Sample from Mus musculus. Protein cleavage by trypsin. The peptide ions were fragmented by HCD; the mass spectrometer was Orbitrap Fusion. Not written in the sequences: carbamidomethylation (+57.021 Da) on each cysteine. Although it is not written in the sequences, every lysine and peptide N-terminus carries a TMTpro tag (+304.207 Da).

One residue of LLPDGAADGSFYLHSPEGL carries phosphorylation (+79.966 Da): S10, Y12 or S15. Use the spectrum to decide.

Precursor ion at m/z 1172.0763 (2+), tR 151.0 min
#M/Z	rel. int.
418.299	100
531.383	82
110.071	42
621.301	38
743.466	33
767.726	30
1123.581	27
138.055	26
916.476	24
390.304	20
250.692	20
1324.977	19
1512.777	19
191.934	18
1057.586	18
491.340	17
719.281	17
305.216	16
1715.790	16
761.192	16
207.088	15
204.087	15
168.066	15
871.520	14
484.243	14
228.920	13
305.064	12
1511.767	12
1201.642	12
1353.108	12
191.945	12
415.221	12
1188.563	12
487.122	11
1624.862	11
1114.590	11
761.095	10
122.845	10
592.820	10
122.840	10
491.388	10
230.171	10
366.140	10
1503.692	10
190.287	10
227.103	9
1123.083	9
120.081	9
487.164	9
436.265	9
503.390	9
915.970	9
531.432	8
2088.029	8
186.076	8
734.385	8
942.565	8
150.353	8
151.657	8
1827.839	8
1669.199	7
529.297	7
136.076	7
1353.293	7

Checked against y6 at 719.281, b12 at 1511.767 and b13 at 1624.862: S15 fits, no fit for Y12. The modification must be on S15, not on S10, to fit y6 at 719.281, b10 at 1201.642 and b12 at 1511.767. The peptide is LLPDGAADGSFYLHS[Phospho]PEGL; the site is S15.

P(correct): 0.99
Ions assigned:
mz,ion
415.221,y4
719.281,y6
418.299,b1
531.383,b2
743.466,b4
871.520,b6
942.565,b7
1057.586,b8
1201.642,b10
1511.767,b12
1624.862,b13
484.243,y5-H3PO4
621.301,y6-H3PO4
734.385,y7-H3PO4
1188.563,y11-H3PO4
1827.839,y18-H3PO4
915.970,b15-H3PO4++
390.304,a1
503.390,a2
1123.083,prec-H3PO4++
227.103,int(PE)
305.064,int(HS[Phospho])
110.071,imm. H
120.081,imm. F
136.076,imm. Y
305.216,cleaved tag
1512.777,b12 iso1